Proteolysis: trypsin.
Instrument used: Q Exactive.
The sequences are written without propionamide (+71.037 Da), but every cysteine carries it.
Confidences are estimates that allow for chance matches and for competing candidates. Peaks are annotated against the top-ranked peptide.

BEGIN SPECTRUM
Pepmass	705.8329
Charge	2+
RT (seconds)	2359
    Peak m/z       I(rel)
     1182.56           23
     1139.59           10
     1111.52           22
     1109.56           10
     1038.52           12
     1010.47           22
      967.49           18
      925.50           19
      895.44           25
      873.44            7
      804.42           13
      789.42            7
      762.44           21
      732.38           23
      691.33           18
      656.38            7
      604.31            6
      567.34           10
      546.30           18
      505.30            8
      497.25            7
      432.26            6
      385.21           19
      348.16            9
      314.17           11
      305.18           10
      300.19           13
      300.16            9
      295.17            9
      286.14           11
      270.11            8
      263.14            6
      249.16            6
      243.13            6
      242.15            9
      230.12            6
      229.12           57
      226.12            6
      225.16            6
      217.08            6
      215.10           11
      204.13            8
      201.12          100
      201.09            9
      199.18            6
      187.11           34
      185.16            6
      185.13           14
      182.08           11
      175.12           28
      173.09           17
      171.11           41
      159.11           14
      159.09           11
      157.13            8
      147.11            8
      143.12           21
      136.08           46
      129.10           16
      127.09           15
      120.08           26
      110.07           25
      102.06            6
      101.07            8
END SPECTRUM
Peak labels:
m/z 175.12: y1 +R
m/z 432.26: y4 +SGI
m/z 546.30: y5 +N
m/z 732.38: y6 +W
m/z 895.44: y7 +Y
m/z 1010.47: y8 +D
m/z 1111.52: y9 +T
m/z 1182.56: y10 +A
m/z 229.12: b2 +DI
m/z 300.16: b3 +A
m/z 201.12: a2
m/z 136.08: immonium Y
m/z 159.09: immonium W
Peptide call: DIATDYWNSGIR
Confidence in the match: high, 90%
Monoisotopic mass: 1409.6575 Da
Share of listed intensity explained: 39%
Cleavages seen: 8 of 11
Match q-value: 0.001
Observed mass: 1409.651 Da
Residues whose order the peaks leave open: D1-I2, S9-I11
Likely also present: VAVDVYGSLSLTGK/2 at m/z 704.89, with y1 147.11, b2 171.11, y2 204.13, y3 305.18, b4 385.21, y5 505.30, y8 762.44, y9 925.50, y11 1139.59